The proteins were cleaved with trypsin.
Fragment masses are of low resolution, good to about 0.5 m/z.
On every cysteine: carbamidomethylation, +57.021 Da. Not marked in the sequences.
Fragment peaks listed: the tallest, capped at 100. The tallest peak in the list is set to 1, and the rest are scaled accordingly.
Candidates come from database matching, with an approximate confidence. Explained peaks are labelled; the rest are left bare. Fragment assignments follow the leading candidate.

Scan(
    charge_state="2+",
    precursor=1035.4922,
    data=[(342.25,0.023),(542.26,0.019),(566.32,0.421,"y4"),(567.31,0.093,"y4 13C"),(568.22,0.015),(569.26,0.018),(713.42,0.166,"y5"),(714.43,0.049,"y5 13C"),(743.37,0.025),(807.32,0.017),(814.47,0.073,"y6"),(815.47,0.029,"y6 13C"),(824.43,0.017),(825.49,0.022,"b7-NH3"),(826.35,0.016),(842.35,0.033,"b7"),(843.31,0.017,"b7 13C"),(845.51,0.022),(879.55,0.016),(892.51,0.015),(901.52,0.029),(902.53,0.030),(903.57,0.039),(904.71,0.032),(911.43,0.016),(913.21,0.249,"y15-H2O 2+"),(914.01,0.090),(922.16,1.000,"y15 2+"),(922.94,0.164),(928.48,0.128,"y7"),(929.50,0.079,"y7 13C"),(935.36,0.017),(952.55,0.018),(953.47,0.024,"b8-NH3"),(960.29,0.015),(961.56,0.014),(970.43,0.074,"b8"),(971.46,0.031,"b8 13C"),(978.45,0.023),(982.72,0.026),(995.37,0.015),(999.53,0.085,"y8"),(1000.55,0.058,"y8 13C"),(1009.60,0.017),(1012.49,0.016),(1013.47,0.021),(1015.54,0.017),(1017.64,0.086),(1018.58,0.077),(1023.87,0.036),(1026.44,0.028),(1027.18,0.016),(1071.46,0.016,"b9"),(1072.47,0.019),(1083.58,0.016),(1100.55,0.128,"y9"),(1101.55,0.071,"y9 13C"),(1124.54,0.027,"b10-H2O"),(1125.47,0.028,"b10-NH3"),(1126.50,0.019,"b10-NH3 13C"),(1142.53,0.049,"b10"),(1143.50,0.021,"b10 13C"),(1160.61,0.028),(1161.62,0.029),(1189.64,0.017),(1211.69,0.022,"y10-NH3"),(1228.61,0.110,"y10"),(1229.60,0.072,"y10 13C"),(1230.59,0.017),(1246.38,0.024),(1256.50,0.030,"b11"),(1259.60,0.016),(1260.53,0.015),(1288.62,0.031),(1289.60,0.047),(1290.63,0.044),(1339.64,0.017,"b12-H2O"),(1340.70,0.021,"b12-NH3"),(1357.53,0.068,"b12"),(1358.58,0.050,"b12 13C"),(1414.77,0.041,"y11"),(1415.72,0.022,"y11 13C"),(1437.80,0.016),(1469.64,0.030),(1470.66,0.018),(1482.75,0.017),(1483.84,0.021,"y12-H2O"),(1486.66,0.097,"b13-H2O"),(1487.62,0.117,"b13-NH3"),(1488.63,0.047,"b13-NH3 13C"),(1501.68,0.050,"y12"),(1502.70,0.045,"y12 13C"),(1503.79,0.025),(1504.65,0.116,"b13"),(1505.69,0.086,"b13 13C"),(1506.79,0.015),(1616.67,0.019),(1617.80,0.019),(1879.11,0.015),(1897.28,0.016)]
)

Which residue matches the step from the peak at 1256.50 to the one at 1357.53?
The residue mass of threonine (T) is 101.05, which matches the gap of 101.03.

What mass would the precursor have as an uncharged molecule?
Take the m/z, subtract 1.00728, multiply what remains by 2, and you get 2068.970 Da.

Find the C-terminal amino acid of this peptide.
Arginine (R)

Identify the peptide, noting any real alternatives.
LNPEDSWQTANTFPFFR
How sure: 99%

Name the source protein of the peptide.
ATP-binding cassette sub-family A member 3 (CGI_10027950, K1QRI0), residues 151 to 167; number of other genes with the same peptide: 1.

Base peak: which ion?
The annotation at m/z 922.16 is y15 2+, which stands for the last 15 residues (PEDSWQTANTFPFFR), charge 2+.

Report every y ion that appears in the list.
y4, y5, y6, y7, y8, y9, y10, y11, y12 and y15.